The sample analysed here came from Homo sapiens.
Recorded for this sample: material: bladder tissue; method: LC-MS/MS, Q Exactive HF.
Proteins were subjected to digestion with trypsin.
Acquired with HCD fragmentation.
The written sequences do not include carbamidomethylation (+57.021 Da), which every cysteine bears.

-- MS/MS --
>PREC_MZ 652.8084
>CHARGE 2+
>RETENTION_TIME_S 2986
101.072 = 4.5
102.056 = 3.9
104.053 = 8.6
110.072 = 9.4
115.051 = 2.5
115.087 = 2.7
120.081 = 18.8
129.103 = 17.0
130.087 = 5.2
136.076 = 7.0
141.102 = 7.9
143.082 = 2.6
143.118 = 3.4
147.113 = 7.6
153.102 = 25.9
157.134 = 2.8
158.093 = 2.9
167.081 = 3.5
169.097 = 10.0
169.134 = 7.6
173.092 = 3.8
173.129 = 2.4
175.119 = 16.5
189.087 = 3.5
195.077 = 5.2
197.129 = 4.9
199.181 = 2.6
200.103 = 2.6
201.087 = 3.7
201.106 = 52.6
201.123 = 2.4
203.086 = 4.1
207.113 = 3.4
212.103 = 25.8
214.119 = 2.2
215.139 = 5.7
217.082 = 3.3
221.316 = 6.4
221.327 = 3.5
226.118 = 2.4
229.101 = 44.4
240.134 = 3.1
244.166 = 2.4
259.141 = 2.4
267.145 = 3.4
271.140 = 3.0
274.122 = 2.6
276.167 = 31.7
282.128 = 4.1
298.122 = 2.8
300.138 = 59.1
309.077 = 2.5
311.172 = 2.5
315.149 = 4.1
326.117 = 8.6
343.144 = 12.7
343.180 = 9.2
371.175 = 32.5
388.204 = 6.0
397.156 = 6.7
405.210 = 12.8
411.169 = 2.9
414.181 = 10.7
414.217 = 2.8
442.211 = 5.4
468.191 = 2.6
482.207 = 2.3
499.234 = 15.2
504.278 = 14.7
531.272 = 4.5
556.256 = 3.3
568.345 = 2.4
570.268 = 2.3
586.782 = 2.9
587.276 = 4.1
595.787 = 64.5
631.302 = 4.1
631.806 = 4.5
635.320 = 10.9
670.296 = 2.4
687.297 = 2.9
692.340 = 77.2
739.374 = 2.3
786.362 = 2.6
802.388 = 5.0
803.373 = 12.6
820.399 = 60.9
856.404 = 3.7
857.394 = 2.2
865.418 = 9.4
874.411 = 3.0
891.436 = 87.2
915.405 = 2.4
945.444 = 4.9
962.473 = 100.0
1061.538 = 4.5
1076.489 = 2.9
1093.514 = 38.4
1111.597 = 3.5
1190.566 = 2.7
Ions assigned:
y1 +R: 175.119
y2 +T: 276.167
y3 +E: 405.210
y4 +V: 504.278
y5 +M: 635.320
y6 +G: 692.340
y7 +Q: 820.399
y8 +A: 891.436
y9 +A: 962.473
y10 +M: 1093.514
y11 +P: 1190.566
y11²⁺: 595.787
b1 +[Carbamyl]-A: 115.051
b2 +P: 212.103
b3 +M: 343.144
b4 +A: 414.181
b7 +AQG: 670.296
y1-NH3: 158.093
y2-NH3: 259.141
y7-H2O: 802.388
y7-NH3: 803.373
y8-NH3: 874.411
y9-NH3: 945.444
y10-NH3: 1076.489
y11-H2O²⁺: 586.782
y11-NH3²⁺: 587.276
a3: 315.149
AA-CO internal: 115.087
AA internal: 143.082
AQ internal: 200.103
PM-CO internal: 201.106
MA internal: 203.086
PM internal: 229.101
AAQ internal: 271.140
MAA internal: 274.122
PMA internal: 300.138
PMAA internal: 371.175
PMAAQ internal: 499.234
PMAAQG internal: 556.256
immonium Q: 101.072
immonium E: 102.056
immonium M: 104.053
Top hit: [Carbamyl]-APMAAQGMVETR
Certainty: 99%
Also possible: n/a
Calculated monoisotopic mass: 1303.6013 Da
Mass error: +0.7 ppm
Observed mass: 1303.602 Da
Order not fixed by the main ion series: none